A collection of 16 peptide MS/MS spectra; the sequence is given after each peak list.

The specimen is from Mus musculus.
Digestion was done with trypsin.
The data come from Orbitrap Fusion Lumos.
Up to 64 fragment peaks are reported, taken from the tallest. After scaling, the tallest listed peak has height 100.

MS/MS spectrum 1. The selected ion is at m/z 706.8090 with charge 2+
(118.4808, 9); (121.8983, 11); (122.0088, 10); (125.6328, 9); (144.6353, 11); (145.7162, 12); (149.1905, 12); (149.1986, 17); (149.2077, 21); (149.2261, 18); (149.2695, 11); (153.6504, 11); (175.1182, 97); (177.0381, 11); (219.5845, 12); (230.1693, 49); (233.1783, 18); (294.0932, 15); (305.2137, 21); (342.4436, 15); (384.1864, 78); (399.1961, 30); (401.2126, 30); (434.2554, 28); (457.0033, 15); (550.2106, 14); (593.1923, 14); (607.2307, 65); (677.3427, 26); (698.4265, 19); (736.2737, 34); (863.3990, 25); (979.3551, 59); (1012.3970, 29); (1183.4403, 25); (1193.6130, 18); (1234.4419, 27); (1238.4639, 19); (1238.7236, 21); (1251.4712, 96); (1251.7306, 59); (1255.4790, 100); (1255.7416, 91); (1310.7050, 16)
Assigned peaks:
y1 175.1182
y3 401.2126
y4 550.2106
y5 607.2307
y6 736.2737
y8 979.3551
b1 434.2554
b3 677.3427
b5 863.3990
b6 1012.3970
y3-NH3 384.1864
cleaved tag 305.2137
Best match: [+304.2071]-ENEEGC[+45.9877]PER 0.90

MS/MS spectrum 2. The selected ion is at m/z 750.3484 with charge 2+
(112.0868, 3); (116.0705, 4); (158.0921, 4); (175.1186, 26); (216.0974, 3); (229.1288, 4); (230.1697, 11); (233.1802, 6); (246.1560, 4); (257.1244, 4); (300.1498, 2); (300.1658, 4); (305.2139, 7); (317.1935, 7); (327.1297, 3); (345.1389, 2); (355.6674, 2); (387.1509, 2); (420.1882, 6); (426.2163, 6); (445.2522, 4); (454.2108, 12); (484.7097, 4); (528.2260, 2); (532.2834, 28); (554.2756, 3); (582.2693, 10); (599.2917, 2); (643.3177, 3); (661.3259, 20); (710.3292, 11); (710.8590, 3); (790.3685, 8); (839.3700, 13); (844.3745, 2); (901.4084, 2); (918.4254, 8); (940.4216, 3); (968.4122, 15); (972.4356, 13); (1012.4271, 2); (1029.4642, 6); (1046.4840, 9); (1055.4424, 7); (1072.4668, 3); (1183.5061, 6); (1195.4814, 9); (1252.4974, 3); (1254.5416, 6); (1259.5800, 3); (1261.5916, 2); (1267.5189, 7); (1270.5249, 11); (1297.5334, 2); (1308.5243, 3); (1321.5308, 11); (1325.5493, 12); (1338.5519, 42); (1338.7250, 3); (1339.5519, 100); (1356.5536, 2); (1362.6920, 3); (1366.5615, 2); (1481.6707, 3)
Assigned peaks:
y1 175.1186
y2 246.1560
y3 317.1935
y4 445.2522
y5 532.2834
y6 661.3259
y7 790.3685
y8 918.4254
y9 1046.4840
b1 454.2108
b2 582.2693
b3 710.3292
b4 839.3700
b5 968.4122
b6 1055.4424
b7 1183.5061
b8 1254.5416
y1-NH3 158.0921
y2-NH3 229.1288
y3-NH3 300.1658
y6-H2O 643.3177
y8-NH3 901.4084
y9-NH3 1029.4642
a1 426.2163
a2 554.2756
a5 940.4216
internal SQ 216.0974
internal QQ 257.1244
internal ESQ-H2O 327.1297
internal ESQ 345.1389
internal QEE 387.1509
immonium R-NH3 112.0868
cleaved tag 305.2139
Best match: [+304.2071]-C[+45.9877]QQEESQAAR 0.90

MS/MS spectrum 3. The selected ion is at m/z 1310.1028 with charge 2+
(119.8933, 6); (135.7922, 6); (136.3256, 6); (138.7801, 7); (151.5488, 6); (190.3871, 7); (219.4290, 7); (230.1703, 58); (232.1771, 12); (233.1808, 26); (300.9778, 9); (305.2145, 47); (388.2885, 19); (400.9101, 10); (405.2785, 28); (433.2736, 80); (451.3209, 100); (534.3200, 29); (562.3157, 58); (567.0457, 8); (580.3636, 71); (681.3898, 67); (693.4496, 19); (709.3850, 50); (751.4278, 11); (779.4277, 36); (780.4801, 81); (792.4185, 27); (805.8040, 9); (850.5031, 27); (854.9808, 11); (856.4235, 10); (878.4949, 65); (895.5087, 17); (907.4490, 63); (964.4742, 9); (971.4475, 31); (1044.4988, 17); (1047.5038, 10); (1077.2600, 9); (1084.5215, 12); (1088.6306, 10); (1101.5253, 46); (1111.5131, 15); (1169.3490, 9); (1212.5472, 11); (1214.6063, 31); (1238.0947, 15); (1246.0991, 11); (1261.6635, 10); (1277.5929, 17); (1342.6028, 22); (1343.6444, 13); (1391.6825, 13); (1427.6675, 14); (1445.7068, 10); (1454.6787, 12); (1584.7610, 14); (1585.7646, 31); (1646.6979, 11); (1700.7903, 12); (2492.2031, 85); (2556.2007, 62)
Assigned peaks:
y1 451.3209
y2 580.3636
y3 693.4496
y4 780.4801
y5 895.5087
y6 1044.4988
y7 1101.5253
y8 1214.6063
y9 1343.6444
b1 433.2736
b2 562.3157
b3 709.3850
b4 856.4235
b5 971.4475
y10-NH3 1427.6675
y12-CH4SO 1584.7610
b4-CH4SO 792.4185
b5-CH4SO 907.4490
b6-CH4SO 964.4742
b7-CH4SO 1111.5131
b8-CH4SO 1212.5472
b10-CH4SO 1454.6787
a1 405.2785
a2 534.3200
a3 681.3898
cleaved tag 305.2145
Best match: [+304.2071]-QEFM[+15.9949]DGM[+15.9949]TELGC[+45.9877]DSIEK[+304.2071] 0.90

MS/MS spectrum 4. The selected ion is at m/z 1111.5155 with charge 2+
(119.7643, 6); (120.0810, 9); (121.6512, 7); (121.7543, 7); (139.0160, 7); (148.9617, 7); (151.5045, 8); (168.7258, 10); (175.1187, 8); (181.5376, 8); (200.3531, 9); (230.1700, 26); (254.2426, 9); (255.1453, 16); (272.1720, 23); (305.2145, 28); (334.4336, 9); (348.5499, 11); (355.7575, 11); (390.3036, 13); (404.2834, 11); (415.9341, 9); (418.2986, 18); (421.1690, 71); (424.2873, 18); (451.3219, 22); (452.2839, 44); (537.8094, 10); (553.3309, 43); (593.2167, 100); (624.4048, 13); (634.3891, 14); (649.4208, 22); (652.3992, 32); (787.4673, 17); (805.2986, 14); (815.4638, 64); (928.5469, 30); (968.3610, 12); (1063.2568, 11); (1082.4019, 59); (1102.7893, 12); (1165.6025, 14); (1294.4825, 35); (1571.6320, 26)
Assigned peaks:
y1 175.1187
y2 272.1720
y3 421.1690
y5 593.2167
y7 805.2986
y8 968.3610
y9 1082.4019
y11 1294.4825
b1 452.2839
b2 553.3309
b3 652.3992
b4 815.4638
b5 928.5469
y2-NH3 255.1453
b3-H2O 634.3891
a1 424.2873
a3 624.4048
a4 787.4673
immonium F 120.0810
cleaved tag 305.2145
Best match: [+304.2071]-FTVYIPDNYPDGDC[+45.9877]PR 0.90

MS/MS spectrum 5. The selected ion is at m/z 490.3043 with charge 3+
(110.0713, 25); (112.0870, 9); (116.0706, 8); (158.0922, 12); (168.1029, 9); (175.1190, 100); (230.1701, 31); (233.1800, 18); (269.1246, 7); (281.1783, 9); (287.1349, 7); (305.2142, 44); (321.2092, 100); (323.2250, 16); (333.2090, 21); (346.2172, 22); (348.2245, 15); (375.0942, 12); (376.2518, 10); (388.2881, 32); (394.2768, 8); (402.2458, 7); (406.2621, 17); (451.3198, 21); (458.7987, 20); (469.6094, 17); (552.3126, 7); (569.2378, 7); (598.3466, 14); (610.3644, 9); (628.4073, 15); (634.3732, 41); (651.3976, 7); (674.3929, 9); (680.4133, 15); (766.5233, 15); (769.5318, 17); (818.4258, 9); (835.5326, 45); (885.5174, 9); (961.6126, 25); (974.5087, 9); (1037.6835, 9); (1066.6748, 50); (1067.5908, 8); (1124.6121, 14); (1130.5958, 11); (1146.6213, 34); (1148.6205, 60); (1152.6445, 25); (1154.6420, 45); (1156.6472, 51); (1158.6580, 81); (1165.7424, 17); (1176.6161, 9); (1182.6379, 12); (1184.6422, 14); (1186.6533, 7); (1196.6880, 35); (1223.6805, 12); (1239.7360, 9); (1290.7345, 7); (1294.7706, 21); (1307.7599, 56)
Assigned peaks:
y1 175.1190
y4 835.5326
b1 406.2621
b3 634.3732
b4 1066.6748
b5 1165.7424
y1-NH3 158.0922
y2-NH3 287.1349
immonium R-NH3 112.0870
cleaved tag 305.2142
Best match: [TMTpro]-TLDK[TMTpro]VER 0.95

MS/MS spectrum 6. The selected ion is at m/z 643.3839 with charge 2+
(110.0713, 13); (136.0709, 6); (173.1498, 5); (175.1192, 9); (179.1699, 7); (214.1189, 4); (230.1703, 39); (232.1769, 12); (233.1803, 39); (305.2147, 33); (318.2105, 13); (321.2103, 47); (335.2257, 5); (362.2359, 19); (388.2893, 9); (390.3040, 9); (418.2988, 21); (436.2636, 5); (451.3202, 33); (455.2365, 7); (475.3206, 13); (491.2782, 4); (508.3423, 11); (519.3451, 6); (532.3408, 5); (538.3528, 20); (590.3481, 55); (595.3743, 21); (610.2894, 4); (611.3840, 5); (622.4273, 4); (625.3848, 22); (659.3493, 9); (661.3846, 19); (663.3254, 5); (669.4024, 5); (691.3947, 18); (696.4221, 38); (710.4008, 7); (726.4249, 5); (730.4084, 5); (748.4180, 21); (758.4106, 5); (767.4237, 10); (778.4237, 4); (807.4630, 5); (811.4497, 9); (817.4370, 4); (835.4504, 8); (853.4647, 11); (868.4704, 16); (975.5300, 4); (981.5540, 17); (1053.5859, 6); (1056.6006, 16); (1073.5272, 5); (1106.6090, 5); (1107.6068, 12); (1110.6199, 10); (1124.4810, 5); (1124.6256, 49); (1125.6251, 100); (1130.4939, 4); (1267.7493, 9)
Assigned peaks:
y1 451.3202
y2 538.3528
y3 625.3848
y4 696.4221
y5 811.4497
b1 362.2359
b2 475.3206
b3 590.3481
b4 661.3846
b5 748.4180
b6 835.4504
b5-H2O 730.4084
b6-H2O 817.4370
cleaved tag 305.2147
Best match: [TMTpro]-GLDASSK[TMTpro] 0.99

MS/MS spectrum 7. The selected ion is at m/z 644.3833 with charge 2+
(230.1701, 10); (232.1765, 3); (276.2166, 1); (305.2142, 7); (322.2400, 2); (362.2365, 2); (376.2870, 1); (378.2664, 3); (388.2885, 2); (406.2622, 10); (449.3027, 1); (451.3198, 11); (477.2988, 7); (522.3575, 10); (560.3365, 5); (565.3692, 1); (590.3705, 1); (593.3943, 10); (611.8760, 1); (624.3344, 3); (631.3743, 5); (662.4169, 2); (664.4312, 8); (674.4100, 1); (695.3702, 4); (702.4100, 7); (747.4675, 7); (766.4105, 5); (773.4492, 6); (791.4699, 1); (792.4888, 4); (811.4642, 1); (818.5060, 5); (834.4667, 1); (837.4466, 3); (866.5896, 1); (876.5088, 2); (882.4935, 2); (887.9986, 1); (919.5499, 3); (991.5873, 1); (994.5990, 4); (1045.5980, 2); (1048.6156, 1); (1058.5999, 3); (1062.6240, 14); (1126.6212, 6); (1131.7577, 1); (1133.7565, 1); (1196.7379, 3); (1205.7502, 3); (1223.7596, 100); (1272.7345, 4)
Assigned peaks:
y1 451.3198
y2 522.3575
y3 593.3943
y4 664.4312
y5 811.4642
b1 406.2622
b2 477.2988
b3 624.3344
b4 695.3702
b5 766.4105
b6 837.4466
y5-CH4SO 747.4675
y6-CH4SO 818.5060
b3-CH4SO 560.3365
b4-CH4SO 631.3743
b5-CH4SO 702.4100
b6-CH4SO 773.4492
a1 378.2664
a2 449.3027
cleaved tag 305.2142
Best match: [TMTpro]-TAM[Oxidation]AAAK[TMTpro] 0.99

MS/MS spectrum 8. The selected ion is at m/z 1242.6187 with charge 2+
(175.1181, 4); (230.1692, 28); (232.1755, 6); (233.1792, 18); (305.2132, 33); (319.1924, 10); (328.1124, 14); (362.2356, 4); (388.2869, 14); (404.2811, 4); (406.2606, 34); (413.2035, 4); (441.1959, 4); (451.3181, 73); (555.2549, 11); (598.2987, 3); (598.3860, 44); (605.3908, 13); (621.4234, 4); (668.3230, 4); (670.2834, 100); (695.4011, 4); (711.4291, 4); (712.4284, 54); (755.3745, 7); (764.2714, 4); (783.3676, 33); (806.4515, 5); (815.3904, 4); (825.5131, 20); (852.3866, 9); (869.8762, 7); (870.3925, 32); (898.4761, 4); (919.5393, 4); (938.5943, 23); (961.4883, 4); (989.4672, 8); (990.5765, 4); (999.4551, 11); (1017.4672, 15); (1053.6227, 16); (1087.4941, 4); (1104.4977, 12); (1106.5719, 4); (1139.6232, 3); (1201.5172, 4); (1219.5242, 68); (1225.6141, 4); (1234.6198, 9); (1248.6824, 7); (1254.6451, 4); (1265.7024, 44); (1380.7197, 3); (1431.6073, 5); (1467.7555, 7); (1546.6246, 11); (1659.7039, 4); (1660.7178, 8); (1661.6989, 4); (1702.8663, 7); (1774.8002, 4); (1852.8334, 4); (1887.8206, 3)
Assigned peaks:
y1 451.3181
y2 598.3860
y3 712.4284
y4 825.5131
y5 938.5943
y6 1053.6227
y8 1265.7024
y9 1380.7197
y10 1467.7555
b1 406.2606
b2 555.2549
b3 670.2834
b4 783.3676
b5 870.3925
b6 1017.4672
b7 1104.4977
b8 1219.5242
b10 1431.6073
b11 1546.6246
b12 1659.7039
y3-NH3 695.4011
y8-NH3 1248.6824
b5-H2O 852.3866
b6-H2O 999.4551
b8-H2O 1201.5172
a4 755.3745
a6 989.4672
internal DPD 328.1124
internal PDDL 441.1959
internal PDDLLN 668.3230
cleaved tag 305.2132
Best match: [+304.2071]-TC[+45.9877]DISFSDPDDLLNFK[+304.2071] 0.90

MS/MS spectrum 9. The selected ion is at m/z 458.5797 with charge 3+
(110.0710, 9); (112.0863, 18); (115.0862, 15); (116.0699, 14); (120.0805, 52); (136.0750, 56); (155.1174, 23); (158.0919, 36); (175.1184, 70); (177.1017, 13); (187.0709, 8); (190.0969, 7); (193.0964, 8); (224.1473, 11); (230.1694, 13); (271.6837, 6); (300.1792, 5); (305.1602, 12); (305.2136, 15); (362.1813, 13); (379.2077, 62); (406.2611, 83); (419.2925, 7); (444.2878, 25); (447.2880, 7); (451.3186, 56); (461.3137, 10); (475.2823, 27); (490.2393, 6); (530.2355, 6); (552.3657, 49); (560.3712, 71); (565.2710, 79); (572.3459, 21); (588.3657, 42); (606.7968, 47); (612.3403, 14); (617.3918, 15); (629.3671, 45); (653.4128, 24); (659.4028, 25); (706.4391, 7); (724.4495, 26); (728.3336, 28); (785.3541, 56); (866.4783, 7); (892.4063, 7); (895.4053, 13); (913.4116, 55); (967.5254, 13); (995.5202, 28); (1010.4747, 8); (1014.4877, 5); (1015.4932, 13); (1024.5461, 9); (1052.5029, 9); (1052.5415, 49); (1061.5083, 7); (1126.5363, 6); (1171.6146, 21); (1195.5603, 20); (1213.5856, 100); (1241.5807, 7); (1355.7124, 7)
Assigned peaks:
y1 175.1184
y3 379.2077
y5 565.2710
y6 728.3336
y7 785.3541
y8 913.4116
b1 461.3137
b5 866.4783
b6 995.5202
b7 1052.5415
y1-NH3 158.0919
y2-NH3 305.1602
y3-NH3 362.1813
y4-H2O 490.2393
y8-H2O 895.4053
b2-NH3 572.3459
b3-NH3 629.3671
a6 967.5254
a7 1024.5461
internal GE 187.0709
immonium R-NH3 112.0863
immonium F 120.0805
immonium Y 136.0750
cleaved tag 305.2136
Best match: [TMTpro]-RQGYGEGFR 0.99

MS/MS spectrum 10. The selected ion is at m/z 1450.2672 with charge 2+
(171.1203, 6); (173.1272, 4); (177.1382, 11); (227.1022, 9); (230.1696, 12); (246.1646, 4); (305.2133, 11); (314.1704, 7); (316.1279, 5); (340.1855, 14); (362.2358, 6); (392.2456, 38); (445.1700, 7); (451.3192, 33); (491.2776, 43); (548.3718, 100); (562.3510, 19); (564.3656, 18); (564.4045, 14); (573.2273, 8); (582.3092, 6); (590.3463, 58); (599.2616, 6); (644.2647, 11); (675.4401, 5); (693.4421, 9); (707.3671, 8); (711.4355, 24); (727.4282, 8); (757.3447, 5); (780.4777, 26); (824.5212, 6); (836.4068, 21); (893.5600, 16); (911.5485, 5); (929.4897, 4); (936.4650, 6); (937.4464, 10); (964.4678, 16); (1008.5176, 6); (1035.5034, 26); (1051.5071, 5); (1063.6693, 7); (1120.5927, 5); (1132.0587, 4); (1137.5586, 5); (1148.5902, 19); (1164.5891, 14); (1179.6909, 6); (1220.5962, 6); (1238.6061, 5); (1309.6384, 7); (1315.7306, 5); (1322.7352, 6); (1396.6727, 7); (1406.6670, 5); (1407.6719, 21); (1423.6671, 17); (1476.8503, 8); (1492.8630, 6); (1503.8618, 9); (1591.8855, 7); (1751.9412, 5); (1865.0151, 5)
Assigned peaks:
y1 451.3192
y2 564.4045
y3 693.4421
y4 780.4777
y5 893.5600
y7 1063.6693
y11 1503.8618
b1 362.2358
b2 491.2776
b3 590.3463
b6 937.4464
b8 1137.5586
b9 1238.6061
b10 1309.6384
b11 1396.6727
y3-H2O 675.4401
b9-H2O 1220.5962
a3 562.3510
cleaved tag 305.2133
Best match: [+304.2071]-GEVPC[+45.9877]TVTTASPLDDAVLSELK[+304.2071] 0.90

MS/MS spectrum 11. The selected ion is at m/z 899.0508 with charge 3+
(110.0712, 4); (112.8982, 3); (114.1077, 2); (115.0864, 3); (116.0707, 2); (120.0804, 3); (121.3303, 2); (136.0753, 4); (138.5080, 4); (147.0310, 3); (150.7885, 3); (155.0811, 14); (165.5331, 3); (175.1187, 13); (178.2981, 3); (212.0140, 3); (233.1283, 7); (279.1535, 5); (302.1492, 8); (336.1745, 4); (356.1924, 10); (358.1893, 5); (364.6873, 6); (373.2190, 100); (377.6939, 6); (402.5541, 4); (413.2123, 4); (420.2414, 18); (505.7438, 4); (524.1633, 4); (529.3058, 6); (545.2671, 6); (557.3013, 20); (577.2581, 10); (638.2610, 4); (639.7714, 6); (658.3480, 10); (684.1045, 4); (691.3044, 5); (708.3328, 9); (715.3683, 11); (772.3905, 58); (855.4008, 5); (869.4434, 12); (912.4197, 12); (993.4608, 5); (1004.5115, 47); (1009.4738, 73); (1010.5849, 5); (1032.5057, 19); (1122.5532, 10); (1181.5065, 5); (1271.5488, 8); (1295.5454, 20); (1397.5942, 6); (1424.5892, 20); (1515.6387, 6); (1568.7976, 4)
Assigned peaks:
y1 175.1187
y3 373.2190
y5 545.2671
y6 708.3328
y7 855.4008
y8 912.4197
y9 1009.4738
y10 1122.5532
y11 1271.5488
b1 420.2414
b2 557.3013
b2 2+ 279.1535
b3 658.3480
b4 715.3683
b4 2+ 358.1893
b5 772.3905
b6 869.4434
b7 1032.5057
b8 1181.5065
b9 1295.5454
b10 1424.5892
y3-NH3 356.1924
y6-NH3 691.3044
b5-H2O 2+ 377.6939
a2 529.3058
a7 1004.5115
internal GP 155.0811
internal PGF 302.1492
internal PYC[+45.9877]N 524.1633
immonium H 110.0712
immonium F 120.0804
immonium Y 136.0753
Best match: [+304.2071]-DHTGGPYC[+45.9877]NEC[+45.9877]LPGFYGDPTR 0.90

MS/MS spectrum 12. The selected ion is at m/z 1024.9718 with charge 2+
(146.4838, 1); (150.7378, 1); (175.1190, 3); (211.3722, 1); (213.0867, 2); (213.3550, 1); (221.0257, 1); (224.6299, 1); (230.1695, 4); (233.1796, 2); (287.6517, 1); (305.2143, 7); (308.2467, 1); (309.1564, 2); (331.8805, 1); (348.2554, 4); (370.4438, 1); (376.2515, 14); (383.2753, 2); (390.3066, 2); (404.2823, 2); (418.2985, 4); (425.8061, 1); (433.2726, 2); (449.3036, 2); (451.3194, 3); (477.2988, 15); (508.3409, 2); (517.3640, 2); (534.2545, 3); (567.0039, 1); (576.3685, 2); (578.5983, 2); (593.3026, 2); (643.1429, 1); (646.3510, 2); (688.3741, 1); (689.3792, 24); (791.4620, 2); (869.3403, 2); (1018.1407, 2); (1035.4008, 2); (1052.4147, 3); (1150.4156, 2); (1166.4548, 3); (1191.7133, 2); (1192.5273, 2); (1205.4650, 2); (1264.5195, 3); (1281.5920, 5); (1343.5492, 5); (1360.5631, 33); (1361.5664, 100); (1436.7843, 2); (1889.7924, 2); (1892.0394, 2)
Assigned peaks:
y1 175.1190
y4 534.2545
y9 1052.4147
y10 1166.4548
y12 1360.5631
b1 376.2515
b2 477.2988
b4 689.3792
a1 348.2554
a2 449.3036
internal PPN 309.1564
cleaved tag 305.2143
Best match: [+304.2071]-ATPDPPNPSGQC[+45.9877]PIC[+45.9877]R 0.90

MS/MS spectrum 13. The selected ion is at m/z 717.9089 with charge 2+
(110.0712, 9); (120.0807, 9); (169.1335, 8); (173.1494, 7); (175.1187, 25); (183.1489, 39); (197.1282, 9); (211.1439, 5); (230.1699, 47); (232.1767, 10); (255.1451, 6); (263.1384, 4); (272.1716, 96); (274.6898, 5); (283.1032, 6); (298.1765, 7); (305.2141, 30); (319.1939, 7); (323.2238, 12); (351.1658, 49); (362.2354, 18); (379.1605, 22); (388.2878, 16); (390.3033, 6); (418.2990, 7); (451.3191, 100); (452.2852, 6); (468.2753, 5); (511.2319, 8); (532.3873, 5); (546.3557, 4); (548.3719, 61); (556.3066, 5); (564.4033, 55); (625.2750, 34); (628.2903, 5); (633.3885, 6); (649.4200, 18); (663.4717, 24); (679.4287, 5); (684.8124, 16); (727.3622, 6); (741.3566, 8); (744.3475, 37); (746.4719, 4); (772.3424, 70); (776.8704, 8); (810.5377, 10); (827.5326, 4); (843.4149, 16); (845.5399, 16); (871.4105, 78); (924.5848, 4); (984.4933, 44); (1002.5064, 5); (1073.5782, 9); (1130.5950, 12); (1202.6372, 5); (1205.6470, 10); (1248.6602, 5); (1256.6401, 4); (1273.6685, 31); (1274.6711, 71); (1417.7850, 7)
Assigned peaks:
y1 451.3191
y2 564.4033
y3 663.4717
y4 810.5377
y5 924.5848
y6 1073.5782
b1 362.2354
b2 511.2319
b3 625.2750
b4 772.3424
b5 871.4105
b6 984.4933
a4 744.3475
a5 843.4149
immonium F 120.0807
cleaved tag 305.2141
Best match: [+304.2071]-GC[+45.9877]NFVLK[+304.2071] 0.90

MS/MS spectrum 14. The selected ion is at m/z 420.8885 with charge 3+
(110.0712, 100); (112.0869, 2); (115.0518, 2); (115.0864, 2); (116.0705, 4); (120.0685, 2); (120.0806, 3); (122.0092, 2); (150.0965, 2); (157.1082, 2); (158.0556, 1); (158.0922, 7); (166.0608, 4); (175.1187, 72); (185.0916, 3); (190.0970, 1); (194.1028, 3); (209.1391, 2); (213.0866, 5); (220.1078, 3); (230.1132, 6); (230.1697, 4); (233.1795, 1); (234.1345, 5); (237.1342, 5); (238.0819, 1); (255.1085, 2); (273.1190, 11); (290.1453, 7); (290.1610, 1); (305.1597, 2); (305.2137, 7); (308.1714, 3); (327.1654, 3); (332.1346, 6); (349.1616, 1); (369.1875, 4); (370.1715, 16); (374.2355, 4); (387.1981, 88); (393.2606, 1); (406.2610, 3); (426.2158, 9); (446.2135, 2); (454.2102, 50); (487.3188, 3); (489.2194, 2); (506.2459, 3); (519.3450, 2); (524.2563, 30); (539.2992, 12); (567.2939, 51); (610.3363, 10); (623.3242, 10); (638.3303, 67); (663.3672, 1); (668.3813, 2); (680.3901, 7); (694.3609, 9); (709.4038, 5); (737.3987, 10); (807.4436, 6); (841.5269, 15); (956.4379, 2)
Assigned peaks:
y1 175.1187
y2 290.1453
y3 387.1981
y3 2+ 194.1028
y4 524.2563
y5 623.3242
y6 694.3609
y7 807.4436
b1 454.2102
b2 567.2939
b3 638.3303
b4 737.3987
y1-H2O 157.1082
y1-NH3 158.0922
y2-NH3 273.1190
y3-H2O 369.1875
y3-NH3 370.1715
y4-H2O 506.2459
a1 426.2158
a2 539.2992
a3 610.3363
a4 709.4038
internal PD-CO 185.0916
internal VH-CO 209.1391
internal PD 213.0866
internal VH 237.1342
internal AVH 308.1714
immonium H 110.0712
immonium R-NH3 112.0869
cleaved tag 305.2137
Best match: [+304.2071]-C[+45.9877]LAVHPDR 0.90

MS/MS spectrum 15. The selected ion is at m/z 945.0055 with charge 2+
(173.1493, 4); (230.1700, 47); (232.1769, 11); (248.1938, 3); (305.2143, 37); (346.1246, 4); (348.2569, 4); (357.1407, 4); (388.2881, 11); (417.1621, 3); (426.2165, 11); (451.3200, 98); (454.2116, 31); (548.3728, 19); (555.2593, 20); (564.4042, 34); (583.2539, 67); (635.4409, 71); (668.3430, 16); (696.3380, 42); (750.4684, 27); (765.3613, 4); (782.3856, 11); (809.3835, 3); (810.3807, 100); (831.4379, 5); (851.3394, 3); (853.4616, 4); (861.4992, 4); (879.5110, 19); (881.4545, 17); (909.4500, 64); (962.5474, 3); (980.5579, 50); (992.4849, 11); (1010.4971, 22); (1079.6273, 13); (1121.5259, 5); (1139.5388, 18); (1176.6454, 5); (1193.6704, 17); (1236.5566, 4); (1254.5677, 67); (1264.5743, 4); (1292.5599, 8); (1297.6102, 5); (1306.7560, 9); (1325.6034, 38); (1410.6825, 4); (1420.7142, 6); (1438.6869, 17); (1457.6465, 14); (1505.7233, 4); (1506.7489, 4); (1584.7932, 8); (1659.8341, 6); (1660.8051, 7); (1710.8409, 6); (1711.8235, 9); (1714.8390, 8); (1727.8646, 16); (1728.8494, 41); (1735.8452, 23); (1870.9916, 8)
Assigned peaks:
y1 451.3200
y2 564.4042
y3 635.4409
y4 750.4684
y5 879.5110
y6 980.5579
y7 1079.6273
y8 1193.6704
y9 1306.7560
b1 454.2116
b2 583.2539
b3 696.3380
b4 810.3807
b5 909.4500
b6 1010.4971
b7 1139.5388
b8 1254.5677
b9 1325.6034
b10 1438.6869
y5-H2O 861.4992
y6-H2O 962.5474
y8-NH3 1176.6454
b6-H2O 992.4849
b7-H2O 1121.5259
b8-H2O 1236.5566
a1 426.2165
a2 555.2593
a3 668.3430
a4 782.3856
a5 881.4545
a9 1297.6102
internal TED 346.1246
internal TEDA 417.1621
cleaved tag 305.2143
Best match: [+304.2071]-C[+45.9877]ELNVTEDALK[+304.2071] 0.90

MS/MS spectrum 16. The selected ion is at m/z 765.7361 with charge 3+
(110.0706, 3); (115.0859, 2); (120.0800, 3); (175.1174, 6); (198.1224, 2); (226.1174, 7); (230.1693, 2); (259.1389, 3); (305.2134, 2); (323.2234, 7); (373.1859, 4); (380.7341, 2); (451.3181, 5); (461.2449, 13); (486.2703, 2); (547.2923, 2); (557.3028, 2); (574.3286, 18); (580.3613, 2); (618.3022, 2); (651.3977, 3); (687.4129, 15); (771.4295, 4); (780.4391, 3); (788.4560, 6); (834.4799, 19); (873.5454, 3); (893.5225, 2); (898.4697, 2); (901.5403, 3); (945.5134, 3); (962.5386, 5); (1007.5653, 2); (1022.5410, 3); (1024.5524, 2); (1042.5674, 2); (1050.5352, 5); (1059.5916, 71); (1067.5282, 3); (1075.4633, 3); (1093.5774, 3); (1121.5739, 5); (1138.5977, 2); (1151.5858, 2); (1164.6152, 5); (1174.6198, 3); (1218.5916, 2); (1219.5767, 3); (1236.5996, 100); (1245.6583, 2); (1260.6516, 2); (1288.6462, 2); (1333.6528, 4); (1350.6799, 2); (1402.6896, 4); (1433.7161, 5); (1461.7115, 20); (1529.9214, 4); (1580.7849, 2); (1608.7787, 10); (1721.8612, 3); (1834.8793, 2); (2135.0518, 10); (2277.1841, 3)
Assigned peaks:
y1 175.1174
y5 461.2449
y6 574.3286
y7 687.4129
y8 834.4799
y9 962.5386
y10 1059.5916
y11 1174.6198
y12 1245.6583
y17 1834.8793
b4 788.4560
b5 901.5403
b6 1050.5352
b7 1121.5739
b8 1236.5996
b9 1333.6528
b10 1461.7115
b11 1608.7787
b12 1721.8612
y2-NH3 259.1389
y6-NH3 557.3028
y9-NH3 945.5134
y10-NH3 1042.5674
b4-NH3 771.4295
b8-H2O 1218.5916
b8-NH3 1219.5767
a5 873.5454
a6 1022.5410
a7 1093.5774
a10 1433.7161
a11 1580.7849
internal PQ-CO 198.1224
internal PQ 226.1174
internal PQF 373.1859
internal PQFI 486.2703
immonium F 120.0800
cleaved tag 305.2134
Best match: [+304.2071]-RPTEIC[+45.9877]ADPQFIIGGATR 0.90